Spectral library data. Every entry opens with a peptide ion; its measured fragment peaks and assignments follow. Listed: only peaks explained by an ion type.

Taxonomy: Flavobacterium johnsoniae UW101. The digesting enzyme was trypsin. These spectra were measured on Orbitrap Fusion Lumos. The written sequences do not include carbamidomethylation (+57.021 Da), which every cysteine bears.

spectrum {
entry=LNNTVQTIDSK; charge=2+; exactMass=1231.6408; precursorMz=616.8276
129.102 -> 55 y1-H2O
147.113 -> 21 y1
200.139 -> 30 a2
211.108 -> 20 b2-NH3
228.134 -> 51 b2
234.145 -> 100 y2
349.172 -> 53 y3
462.256 -> 21 y4
563.304 -> 73 y5
673.350 -> 24 y6-H2O
674.336 -> 40 y6-NH3
691.361 -> 69 y6
790.431 -> 65 y7
891.479 -> 36 y8
1005.519 -> 56 y9
}
Est. probability: 99%

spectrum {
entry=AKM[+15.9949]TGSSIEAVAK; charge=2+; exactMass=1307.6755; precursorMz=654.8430
129.102 -> 100 y1-H2O
130.086 -> 6 y1-NH3
147.112 -> 17 y1
183.112 -> 5 b2-NH3
200.139 -> 57 b2
218.149 -> 36 y2
249.090 -> 8 internal M[+15.9949]T
283.176 -> 12 b3-CH4SO
317.217 -> 8 y3
347.173 -> 8 b3
388.254 -> 15 y4
496.738 -> 5 b10(2+)
517.297 -> 9 y5
546.273 -> 8 b11(2+)
587.325 -> 12 y12-CH4SO(2+)
619.324 -> 12 y12(2+)
622.844 -> 22 prec-CH4SO(2+)
630.374 -> 5 y6
645.838 -> 11 prec-H2O(2+)
717.412 -> 9 y7
804.443 -> 14 y8
861.464 -> 39 y9
921.429 -> 6 b9
944.498 -> 7 y10-H2O
962.510 -> 63 y10
992.466 -> 12 b10
1027.535 -> 10 b11-CH4SO
1045.547 -> 51 y11-CH4SO
1091.534 -> 14 b11
1109.544 -> 46 y11
}
Est. probability: 99%

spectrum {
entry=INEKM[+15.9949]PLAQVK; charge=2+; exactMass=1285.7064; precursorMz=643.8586
129.101 -> 34 y1-H2O
130.085 -> 8 y1-NH3
147.112 -> 21 y1
211.107 -> 9 b2-NH3
228.133 -> 35 b2
240.133 -> 19 internal EK-H2O
244.092 -> 11 internal NE
246.180 -> 24 y2
258.143 -> 7 internal EK
356.228 -> 7 y3-H2O
357.176 -> 17 b3
357.211 -> 8 y3-NH3
372.186 -> 7 internal NEK
374.239 -> 9 y3
410.239 -> 11 internal PLAQ
445.275 -> 18 y4
465.774 -> 7 y8(2+)
485.271 -> 8 b4
509.306 -> 10 internal PLAQV
555.318 -> 24 y10-CH4SO(2+)
568.307 -> 13 b5-CH4SO
587.316 -> 19 y10(2+)
611.859 -> 46 prec-CH4SO(2+)
632.305 -> 14 b5
655.411 -> 100 y6
738.448 -> 44 y7-CH4SO
802.446 -> 37 y7
866.541 -> 19 y8-CH4SO
913.476 -> 8 b8
930.539 -> 13 y8
977.540 -> 10 b9-CH4SO
995.583 -> 17 y9-CH4SO
1041.541 -> 8 b9
1059.582 -> 14 y9
}
Est. probability: 99%